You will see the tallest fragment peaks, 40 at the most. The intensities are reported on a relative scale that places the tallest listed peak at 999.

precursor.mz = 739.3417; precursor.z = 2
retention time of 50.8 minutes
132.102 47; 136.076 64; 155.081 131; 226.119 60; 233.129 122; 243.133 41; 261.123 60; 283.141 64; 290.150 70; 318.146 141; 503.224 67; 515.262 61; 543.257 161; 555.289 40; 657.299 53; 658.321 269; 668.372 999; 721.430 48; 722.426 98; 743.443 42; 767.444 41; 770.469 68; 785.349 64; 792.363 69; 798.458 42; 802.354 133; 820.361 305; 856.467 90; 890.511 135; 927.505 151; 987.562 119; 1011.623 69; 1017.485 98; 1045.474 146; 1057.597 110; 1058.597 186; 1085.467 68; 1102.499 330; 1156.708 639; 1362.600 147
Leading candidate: GPYPQGGYPQGPYP
Estimated probability: 99%
Other contenders: none
PTMs: none
Error: +1.0 ppm
Intensity explained: 43%
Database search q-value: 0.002
Protein's organism: Homo sapiens
Stretches of unproven order: G1-P2, P4-Q5, P9-Q10, P12-Y13
Fragment ions:
136.076	imm. Y
155.081	b2
261.123	y2-H2O
283.141	internal PQG
290.150	a3
318.146	b3
503.224	internal PQGGY
515.262	a5
543.257	b5
657.299	b7
658.321	y6
792.363	a8
802.354	b8-H2O
820.361	b8
1017.485	a10
1045.474	b10
1085.467	b11-NH3
1102.499	b11
1362.600	b13

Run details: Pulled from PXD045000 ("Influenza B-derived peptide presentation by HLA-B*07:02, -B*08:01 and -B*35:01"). The sample derives from Homo sapiens. The sample: strain: C1R.B*07:02; material: B-lymphoblastoid cells; genotype: transfected with HLA-B*07:02; treatment: uninfected; extract: HLA class I peptides immunopurified with W6/32 antibody; fraction: pool 4. The peptides were measured without protease digestion. What were the spectra measured on? Q Exactive.